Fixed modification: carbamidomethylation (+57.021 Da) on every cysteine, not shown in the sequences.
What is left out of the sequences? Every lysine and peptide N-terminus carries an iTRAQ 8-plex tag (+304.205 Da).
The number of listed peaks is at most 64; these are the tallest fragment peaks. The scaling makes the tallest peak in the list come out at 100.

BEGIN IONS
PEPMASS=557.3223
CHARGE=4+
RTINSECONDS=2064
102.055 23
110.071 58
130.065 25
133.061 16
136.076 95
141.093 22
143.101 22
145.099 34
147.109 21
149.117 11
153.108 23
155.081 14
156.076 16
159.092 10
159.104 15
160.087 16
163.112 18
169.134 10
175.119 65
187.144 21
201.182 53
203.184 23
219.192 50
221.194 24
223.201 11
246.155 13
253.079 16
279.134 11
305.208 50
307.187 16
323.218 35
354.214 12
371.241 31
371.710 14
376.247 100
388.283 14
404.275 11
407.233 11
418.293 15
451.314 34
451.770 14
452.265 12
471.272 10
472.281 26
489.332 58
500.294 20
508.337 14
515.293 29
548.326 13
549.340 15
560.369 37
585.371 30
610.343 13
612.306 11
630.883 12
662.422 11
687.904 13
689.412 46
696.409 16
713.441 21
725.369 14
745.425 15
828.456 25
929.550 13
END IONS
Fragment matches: 175.12: y1 +R, 371.24: y3 +PV, 472.28: y4 +T, 585.37: y5 +L, 828.46: y7 +DQ, 630.88: y8^2+ +K, 687.90: y9^2+ +N, 376.25: b1 +A, 489.33: b2 +I, 560.37: b3 +A, 689.41: b4 +E, 354.21: y3-NH3, 696.41: y6-NH3, 102.06: E immonium, 136.08: Y immonium
Proposed sequence: AIAEYNKDQLTPVR, almost certain, 99%
Modified residues: only the fixed ones | Formula: C85[13C]14H164N26[15N]2O29 | Calculated monoisotopic mass: 2225.2629 Da | Precursor error: -1.3 ppm | Share of listed intensity explained: 38% | Cleavages seen: 11 of 13 | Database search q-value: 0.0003 | Taxon: Penaeus vannamei | Stretches of unproven order: D8-Q9, P12-V13

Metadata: The sample was sourced from Penaeus vannamei. Sample details: material: hepatopancreas; treatment: white spot syndrome virus infection; time: 12 h post infection. Proteins were cut into peptides with trypsin. Which instrument? Q Exactive HF.